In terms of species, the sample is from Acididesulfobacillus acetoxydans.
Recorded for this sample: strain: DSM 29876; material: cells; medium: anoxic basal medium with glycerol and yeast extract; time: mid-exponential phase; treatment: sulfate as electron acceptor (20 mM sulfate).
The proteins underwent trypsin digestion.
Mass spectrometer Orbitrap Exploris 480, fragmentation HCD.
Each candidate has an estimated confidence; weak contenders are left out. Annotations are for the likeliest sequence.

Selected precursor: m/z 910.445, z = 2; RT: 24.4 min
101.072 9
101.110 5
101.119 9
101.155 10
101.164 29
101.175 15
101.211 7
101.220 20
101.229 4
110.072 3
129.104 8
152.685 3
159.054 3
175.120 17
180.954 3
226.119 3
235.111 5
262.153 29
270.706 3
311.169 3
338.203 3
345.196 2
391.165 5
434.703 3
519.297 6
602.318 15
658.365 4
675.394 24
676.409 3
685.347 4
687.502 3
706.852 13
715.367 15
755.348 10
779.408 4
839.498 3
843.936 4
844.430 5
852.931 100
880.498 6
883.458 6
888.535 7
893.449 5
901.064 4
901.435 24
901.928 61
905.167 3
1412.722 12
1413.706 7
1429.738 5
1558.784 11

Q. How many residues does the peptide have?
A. The peptide is 14 residues long.

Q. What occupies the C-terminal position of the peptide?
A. Arginine (R)

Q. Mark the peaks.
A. 175.12 = y1 +R, 262.15 = y2 +S, 519.30 = y4 +KE, 675.39 = y5 +R, 602.32 = y9++, 1429.74 = y11 +PE, 715.37 = y11++, 852.93 = y13++ +FQ, 391.17 = b3 +DFQ, 658.37 = y5-NH3, 706.85 = y11-NH3++, 843.94 = y13-H2O++, 235.11 = a2, 901.44 = p-H2O++, 901.93 = p-NH3++, 226.12 = int. QP, 101.07 = Q immonium, 844.43 = y13-H2O++ isotope

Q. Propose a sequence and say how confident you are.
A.
  DFQPENWLDRKESR, probability 99%

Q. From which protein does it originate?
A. 3-oxoacyl-[acyl-carrier-protein] synthase 2 (DEACI_0867, A0A8S0WQM3), residues 55 to 68.